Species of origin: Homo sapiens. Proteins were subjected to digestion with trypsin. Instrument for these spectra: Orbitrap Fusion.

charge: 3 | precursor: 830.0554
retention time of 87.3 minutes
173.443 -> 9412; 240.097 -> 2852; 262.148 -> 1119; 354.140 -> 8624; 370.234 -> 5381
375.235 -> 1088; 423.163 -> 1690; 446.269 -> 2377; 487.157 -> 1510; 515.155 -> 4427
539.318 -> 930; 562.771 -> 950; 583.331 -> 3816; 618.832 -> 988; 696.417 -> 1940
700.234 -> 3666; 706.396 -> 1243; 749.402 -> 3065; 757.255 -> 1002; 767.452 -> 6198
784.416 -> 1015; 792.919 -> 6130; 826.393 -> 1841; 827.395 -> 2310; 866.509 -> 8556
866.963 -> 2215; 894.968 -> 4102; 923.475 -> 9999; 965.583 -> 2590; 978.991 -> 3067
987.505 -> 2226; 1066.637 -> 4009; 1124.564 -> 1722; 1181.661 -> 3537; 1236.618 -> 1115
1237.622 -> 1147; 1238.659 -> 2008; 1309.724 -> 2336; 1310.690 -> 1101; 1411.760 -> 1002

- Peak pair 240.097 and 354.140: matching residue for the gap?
  Difference 114.043, in line with asparagine (N) (residue mass 114.043).

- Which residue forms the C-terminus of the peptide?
  Arginine (R)

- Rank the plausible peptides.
  (pyro)-QQNC(cm)QGGFSSTQDTVVALHALSR
Reliability: 99%

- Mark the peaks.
  y18++ 923.475 | b3 354.140 | y7 767.452 | y15++ 792.919 | b4 515.155 | y17++ 894.968 | y10 1066.637 | y5 583.331 | b6 700.234 | y11 1181.661 | y19-NH3++ 978.991 | y14++ 749.402 | b2 240.097 | y9 965.583 | y4 446.269 | y12 1309.724 | y19++ 987.505 | y6 696.417 | a4 487.157 | y2 262.148 | y3 375.235 | b7 757.255

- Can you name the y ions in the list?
  y2, y3, y4, y5, y6, y7, y9, y10, y11, y12, y14, y15, y17, y18 and y19.